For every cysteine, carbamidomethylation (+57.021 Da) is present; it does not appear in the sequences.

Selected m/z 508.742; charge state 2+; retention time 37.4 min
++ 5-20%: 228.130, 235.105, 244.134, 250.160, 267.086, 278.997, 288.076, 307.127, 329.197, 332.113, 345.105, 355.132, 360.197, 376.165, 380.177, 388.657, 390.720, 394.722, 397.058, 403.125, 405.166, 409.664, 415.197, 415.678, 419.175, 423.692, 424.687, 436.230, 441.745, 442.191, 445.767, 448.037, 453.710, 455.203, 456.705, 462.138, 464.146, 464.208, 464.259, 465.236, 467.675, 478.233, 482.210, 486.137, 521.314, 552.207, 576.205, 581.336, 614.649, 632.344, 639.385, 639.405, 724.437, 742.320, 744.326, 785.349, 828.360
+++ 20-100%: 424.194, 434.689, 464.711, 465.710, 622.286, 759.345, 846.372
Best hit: GISHDFQGR
Posterior probability: 0.99
Modified residues: none
Molecular formula: C43H65N15O14
Theoretical neutral mass: 1015.4835 Da
Explained intensity: 32%
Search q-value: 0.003
Neutral mass: 1015.469 Da
Residues the ladder does not order: G1-I2, D5-F6, G8-R9
Assigned peaks: 622.286 (y5), 846.372 (y7), 759.345 (y6), 380.177 (y6^2+), 423.692 (y7^2+), 785.349 (b7), 742.320 (y6-NH3), 360.197 (y3), 828.360 (y7-H2O)

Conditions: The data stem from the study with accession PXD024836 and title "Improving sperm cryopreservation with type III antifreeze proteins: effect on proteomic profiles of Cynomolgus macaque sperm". Conditions of this sample: organism: Macaca fascicularis; material: sperm. Protease for the digest: trypsin. Recorded on timsTOF Pro.